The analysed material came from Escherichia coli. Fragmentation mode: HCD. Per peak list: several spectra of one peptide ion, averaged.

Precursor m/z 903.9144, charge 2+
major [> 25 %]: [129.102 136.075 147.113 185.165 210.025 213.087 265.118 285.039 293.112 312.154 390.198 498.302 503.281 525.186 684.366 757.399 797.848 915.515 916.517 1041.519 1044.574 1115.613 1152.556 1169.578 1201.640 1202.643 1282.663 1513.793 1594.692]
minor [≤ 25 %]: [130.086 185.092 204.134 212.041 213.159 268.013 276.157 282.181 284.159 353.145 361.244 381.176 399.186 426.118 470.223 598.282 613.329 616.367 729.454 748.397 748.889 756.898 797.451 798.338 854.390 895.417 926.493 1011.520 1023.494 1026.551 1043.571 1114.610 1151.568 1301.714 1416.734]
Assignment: FGIDMN(deam)TDHTLEEVGK 60% / VSNQQDDMTKNAQAEK 10%
Fragment annotation for the leading candidate: y7-H2O+ = 757.399, y1-H2O+ = 129.102, y1+ = 147.113, prec-NH3++ = 895.417, y2+ = 204.134, y1-NH3+ = 130.086